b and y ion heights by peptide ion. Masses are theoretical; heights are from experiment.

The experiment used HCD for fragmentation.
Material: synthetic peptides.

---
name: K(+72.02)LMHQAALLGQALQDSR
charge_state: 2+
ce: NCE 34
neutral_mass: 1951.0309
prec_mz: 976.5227
peaks:
- [175.119, 19, "y1"]
- [262.151, 75, "y2"]
- [314.207, 29, "b2"]
- [377.178, 9, "y3"]
- [445.248, 17, "b3"]
- [505.237, 7, "y4"]
- [582.307, 29, "b4"]
- [618.321, 7, "y5"]
- [689.358, 14, "y6"]
- [710.365, 24, "b5"]
- [754.402, 19, "y14(2+)"]
- [781.403, 25, "b6"]
- [817.416, 11, "y7"]
- [819.923, 6, "y15(2+)"]
- [852.440, 29, "b7"]
- [874.438, 66, "y8"]
- [965.524, 22, "b8"]
- [987.522, 49, "y9"]
- [1078.608, 10, "b9"]
- [1100.606, 42, "y10"]
- [1171.643, 61, "y11"]
- [1242.680, 100, "y12"]
- [1263.688, 5, "b11"]
- [1370.739, 74, "y13"]
- [1507.798, 24, "y14"]
- [1638.838, 7, "y15"]
- [1690.895, 5, "b15"]

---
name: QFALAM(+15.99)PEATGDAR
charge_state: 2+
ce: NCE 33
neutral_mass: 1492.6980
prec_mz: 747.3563
peaks:
- [175.119, 76, "y1"]
- [246.156, 51, "y2"]
- [276.134, 16, "b2"]
- [347.171, 28, "b3"]
- [408.696, 3, "y8(2+)"]
- [418.204, 6, "y4"]
- [460.255, 3, "b4"]
- [482.214, 2, "y9(2+)"]
- [519.252, 5, "y5"]
- [531.293, 91, "b5"]
- [590.289, 12, "y6"]
- [678.328, 4, "b6"]
- [719.332, 4, "y7"]
- [816.385, 100, "y8"]
- [963.420, 17, "y9"]
- [1034.457, 25, "y10"]
- [1147.541, 9, "y11"]
- [1218.578, 13, "y12"]

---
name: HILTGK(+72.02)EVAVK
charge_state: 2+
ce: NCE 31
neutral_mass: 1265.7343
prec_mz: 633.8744
peaks:
- [147.113, 52, "y1"]
- [246.181, 21, "y2"]
- [251.150, 100, "b2"]
- [317.218, 14, "y3"]
- [361.713, 6, "b6(2+)"]
- [364.234, 8, "b3"]
- [416.287, 14, "y4"]
- [426.235, 16, "b7(2+)"]
- [465.282, 4, "b4"]
- [475.769, 15, "b8(2+)"]
- [508.803, 2, "y9(2+)"]
- [511.287, 11, "b9(2+)"]
- [522.303, 1, "b5"]
- [545.329, 9, "y5"]
- [722.420, 11, "b6"]
- [745.445, 1, "y6"]
- [802.467, 14, "y7"]
- [851.462, 17, "b7"]
- [903.515, 28, "y8"]
- [950.531, 14, "b8"]
- [1016.599, 94, "y9"]
- [1021.568, 14, "b9"]
- [1120.636, 3, "b10"]
- [1129.683, 24, "y10"]

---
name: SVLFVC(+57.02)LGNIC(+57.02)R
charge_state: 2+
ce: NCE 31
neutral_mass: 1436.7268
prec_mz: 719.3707
peaks:
- [175.119, 32, "y1"]
- [187.108, 59, "b2"]
- [300.192, 24, "b3"]
- [335.150, 7, "y2"]
- [447.260, 18, "b4"]
- [569.778, 2, "y9(2+)"]
- [619.298, 6, "y5"]
- [706.359, 4, "b6"]
- [732.382, 9, "y6"]
- [892.413, 100, "y7"]
- [991.481, 29, "y8"]
- [1138.550, 33, "y9"]
- [1251.634, 4, "y10"]
- [1350.702, 1, "y11"]

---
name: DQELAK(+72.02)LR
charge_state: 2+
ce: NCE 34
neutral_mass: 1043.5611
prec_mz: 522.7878
peaks:
- [175.119, 28, "y1"]
- [244.093, 53, "b2"]
- [280.182, 1, "y4(2+)"]
- [288.203, 16, "y2"]
- [373.135, 22, "b3"]
- [486.219, 2, "b4"]
- [488.319, 32, "y3"]
- [559.356, 83, "y4"]
- [672.440, 76, "y5"]
- [801.483, 100, "y6"]

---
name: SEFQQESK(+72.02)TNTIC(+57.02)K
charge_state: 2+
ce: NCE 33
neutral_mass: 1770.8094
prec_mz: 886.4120
peaks:
- [147.113, 29, "y1"]
- [217.082, 100, "b2"]
- [364.150, 32, "b3"]
- [492.209, 22, "b4"]
- [620.267, 12, "b5"]
- [749.310, 8, "b6"]

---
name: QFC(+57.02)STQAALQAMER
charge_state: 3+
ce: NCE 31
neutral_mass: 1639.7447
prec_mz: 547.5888
peaks:
- [175.119, 100, "y1"]
- [218.105, 1, "y3(2+)"]
- [304.162, 10, "y2"]
- [317.652, 4, "y5(2+)"]
- [374.195, 20, "y6(2+)"]
- [435.202, 29, "y3"]
- [436.165, 19, "b3"]
- [506.239, 98, "y4"]
- [523.197, 14, "b4"]
- [634.298, 98, "y5"]
- [747.382, 62, "y6"]
- [752.303, 24, "b6"]
- [818.419, 5, "y7"]
- [823.340, 10, "b7"]
- [889.456, 17, "y8"]
- [894.377, 10, "b8"]
- [1007.461, 3, "b9"]

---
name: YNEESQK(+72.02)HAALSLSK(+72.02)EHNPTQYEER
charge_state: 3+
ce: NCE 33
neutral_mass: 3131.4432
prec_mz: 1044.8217
peaks:
- [175.119, 20, "y1"]
- [278.114, 16, "b2"]
- [304.162, 14, "y2"]
- [407.156, 9, "b3"]
- [536.199, 6, "b4"]
- [587.268, 11, "y9(2+)"]
- [596.267, 10, "y4"]
- [724.326, 5, "y5"]
- [751.847, 7, "y11(2+)"]
- [795.363, 15, "y12(2+)"]
- [895.421, 9, "y14(2+)"]
- [922.427, 100, "y7"]
- [951.963, 8, "y15(2+)"]
- [980.468, 6, "b16(2+)"]
- [987.482, 25, "y16(2+)"]
- [1023.000, 24, "y17(2+)"]
- [1036.469, 41, "y8"]
- [1088.464, 7, "b8"]
- [1091.530, 26, "y18(2+)"]
- [1106.019, 11, "b18(2+)"]
- [1159.501, 10, "b9"]
- [1173.528, 27, "y9"]
- [1191.588, 8, "y19(2+)"]
- [1230.539, 9, "b10"]
- [1299.133, 15, "y21(2+)"]
- [1302.571, 11, "y10"]
- [1343.623, 7, "b11"]
- [1589.719, 10, "y12"]
- [1789.835, 5, "y14"]
- [1959.929, 5, "b16"]